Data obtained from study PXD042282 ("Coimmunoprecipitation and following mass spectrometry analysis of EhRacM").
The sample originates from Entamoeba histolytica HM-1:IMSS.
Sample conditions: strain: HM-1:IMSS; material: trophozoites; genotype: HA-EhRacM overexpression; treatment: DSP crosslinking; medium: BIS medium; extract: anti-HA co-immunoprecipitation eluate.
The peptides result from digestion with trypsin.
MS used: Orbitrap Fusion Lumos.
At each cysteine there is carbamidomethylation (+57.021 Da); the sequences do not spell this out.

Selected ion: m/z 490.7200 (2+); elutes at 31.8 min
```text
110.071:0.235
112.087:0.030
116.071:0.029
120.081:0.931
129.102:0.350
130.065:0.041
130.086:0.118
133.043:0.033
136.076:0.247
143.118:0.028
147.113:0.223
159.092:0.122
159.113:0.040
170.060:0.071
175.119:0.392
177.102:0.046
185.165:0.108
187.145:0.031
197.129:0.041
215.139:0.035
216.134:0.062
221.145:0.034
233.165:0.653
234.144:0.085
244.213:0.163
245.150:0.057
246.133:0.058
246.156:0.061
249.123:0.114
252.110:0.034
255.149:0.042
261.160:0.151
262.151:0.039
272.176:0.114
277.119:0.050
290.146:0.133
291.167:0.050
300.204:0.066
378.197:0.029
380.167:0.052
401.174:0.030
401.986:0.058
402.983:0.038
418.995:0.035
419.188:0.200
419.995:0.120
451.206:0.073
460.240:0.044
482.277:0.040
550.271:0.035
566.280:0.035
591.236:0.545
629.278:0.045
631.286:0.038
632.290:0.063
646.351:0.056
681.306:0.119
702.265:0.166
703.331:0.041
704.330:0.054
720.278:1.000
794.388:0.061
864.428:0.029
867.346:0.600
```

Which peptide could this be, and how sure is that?
IFEGDEDR
Conf.: 99%
Other possibilities: none

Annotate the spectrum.
y6 = 720.278, imm(F) = 120.081, a2 = 233.165, y7 = 867.346, y5 = 591.236, y1 = 175.119, y3 = 419.188, y6-H2O = 702.265, b2 = 261.160, y2 = 290.146, int(FE-CO) = 249.123, int(FE) = 277.119, imm(R-NH3) = 112.087, y3-H2O = 401.174
Likely co-fragmented peptide: WIDSTSSGK, charge 2, m/z 490.74; its peaks: y1 = 147.113, y3 = 291.167, y4 = 378.197, y6 = 566.280, y7 = 681.306, y8 = 794.388